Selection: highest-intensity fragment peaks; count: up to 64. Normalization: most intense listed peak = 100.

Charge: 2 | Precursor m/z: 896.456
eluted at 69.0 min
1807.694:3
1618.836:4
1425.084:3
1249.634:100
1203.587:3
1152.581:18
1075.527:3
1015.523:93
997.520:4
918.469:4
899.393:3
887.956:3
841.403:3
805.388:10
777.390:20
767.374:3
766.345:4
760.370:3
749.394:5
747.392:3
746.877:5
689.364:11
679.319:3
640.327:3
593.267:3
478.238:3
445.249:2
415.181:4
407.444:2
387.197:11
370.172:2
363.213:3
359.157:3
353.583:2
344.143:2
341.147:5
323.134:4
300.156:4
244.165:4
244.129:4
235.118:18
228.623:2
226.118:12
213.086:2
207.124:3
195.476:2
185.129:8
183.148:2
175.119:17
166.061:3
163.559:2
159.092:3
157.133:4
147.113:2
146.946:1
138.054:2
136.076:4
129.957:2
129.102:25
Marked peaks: 1249.634 (y11), 1015.523 (y9), 777.390 (b7), 235.118 (PH internal), 1152.581 (y10), 175.119 (y1), 689.364 (y12(2+)), 387.197 (y3), 805.388 (y7), 185.129 (b2), 746.877 (y13(2+)), 749.394 (a7), 918.469 (y8), 997.520 (y9-H2O), 157.133 (a2), 244.129 (DK internal), 300.156 (b3), 415.181 (b4), 359.157 (DDK internal), 640.327 (b6), 887.956 (precursor-NH3(2+)), 760.370 (b7-NH3), 363.213 (KPH internal), 478.238 (DKPH internal), 207.124 (PH-CO internal), 370.172 (y3-NH3), 213.086 (PD internal), 344.143 (LDD internal)
Match: ALDDKPHPISMSLPDR (confidence 99%)
Modifications: none; Monoisotopic mass: 1790.8985 Da; Intensity explained: 75%; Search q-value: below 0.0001; Protein match: DUOX (MEDL_49122, A0A8S3TSJ0); Organism: Mytilus edulis; Neutral mass: 1790.897 Da

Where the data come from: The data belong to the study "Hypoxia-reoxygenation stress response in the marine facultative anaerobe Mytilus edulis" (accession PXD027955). Sampled organism(s): Mytilus edulis. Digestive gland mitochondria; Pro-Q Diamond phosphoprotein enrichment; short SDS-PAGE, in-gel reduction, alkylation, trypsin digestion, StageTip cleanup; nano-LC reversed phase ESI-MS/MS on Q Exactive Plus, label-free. Recorded for this sample: material: digestive gland mitochondria; extract: phosphoprotein enrichment; treatment: hypoxia-reoxygenation (10 min anoxia, 15 min reoxygenation). Protease for the digest: trypsin.